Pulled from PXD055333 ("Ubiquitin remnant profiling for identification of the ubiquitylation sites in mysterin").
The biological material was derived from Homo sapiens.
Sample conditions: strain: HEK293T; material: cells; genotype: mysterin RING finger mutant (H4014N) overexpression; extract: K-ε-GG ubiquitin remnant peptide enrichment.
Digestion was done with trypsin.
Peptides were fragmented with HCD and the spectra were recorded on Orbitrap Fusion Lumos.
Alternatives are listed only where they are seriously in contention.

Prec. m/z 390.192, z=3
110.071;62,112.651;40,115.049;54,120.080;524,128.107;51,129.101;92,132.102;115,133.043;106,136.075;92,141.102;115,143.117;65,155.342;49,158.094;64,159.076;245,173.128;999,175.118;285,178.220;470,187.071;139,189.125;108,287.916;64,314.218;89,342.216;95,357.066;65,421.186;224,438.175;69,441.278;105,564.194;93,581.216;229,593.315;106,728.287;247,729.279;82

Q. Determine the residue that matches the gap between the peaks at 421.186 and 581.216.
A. For a gap of 160.030, the match is cysteine (C) with carbamidomethylation, with residue mass 160.031.

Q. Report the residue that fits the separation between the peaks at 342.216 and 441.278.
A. The gap comes to 99.062. The residue that fits is valine (V), residue mass 99.068.

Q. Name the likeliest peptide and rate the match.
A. K[GG]VVFC[Carbamidomethyl]MDR
Confidence: 0.99
Not ruled out: nothing close

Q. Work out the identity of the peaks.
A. 120.080 imm(F), 175.118 y1, 728.287 y5, 581.216 y4, 421.186 y3, 133.043 imm(C(cam)), 441.278 b3, 342.216 b2, 564.194 y4-NH3, 314.218 a2, 158.094 y1-NH3

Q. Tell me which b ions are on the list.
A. b2 and b3.